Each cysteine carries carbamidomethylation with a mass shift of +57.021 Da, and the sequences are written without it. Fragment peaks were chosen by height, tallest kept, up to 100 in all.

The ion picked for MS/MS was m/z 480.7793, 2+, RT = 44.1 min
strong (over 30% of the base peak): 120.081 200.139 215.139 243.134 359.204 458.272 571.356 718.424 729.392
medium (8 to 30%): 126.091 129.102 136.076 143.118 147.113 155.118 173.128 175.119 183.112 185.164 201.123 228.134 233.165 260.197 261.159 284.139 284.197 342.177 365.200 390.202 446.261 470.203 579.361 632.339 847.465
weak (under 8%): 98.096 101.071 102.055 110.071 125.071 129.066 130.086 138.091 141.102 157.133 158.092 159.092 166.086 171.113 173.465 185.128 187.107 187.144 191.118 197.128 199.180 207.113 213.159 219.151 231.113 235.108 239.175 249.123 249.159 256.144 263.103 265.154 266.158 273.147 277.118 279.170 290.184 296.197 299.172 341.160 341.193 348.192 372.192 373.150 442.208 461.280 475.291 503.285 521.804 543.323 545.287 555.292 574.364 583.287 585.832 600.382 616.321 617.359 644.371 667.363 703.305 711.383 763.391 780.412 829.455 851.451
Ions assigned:
175.119: y1
359.204: y3
458.272: y4
571.356: y5
718.424: y6
847.465: y7
243.134: b2
390.202: b3
503.285: b4
158.092: y1-NH3
341.193: y3-H2O
342.177: y3-NH3
829.455: y7-H2O
372.192: b3-H2O
215.139: a2
475.291: a4
185.164: int. LV-CO
197.128: int. VP
213.159: int. LV
233.165: int. FL-CO
249.123: int. EF-CO
261.159: int. FL
277.118: int. EF
102.055: imm. E
120.081: imm. F
ID: LEFLVPSR (prob. 99%)
Formula: C45H73N11O12
Theoretical neutral mass: 959.5440 Da
Precursor mass error: +0.0 ppm
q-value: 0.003

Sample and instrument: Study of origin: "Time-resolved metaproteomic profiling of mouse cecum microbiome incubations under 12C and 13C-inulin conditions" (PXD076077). Digest: trypsin. The mass spectrometer used was Orbitrap Fusion, with HCD as the fragmentation method.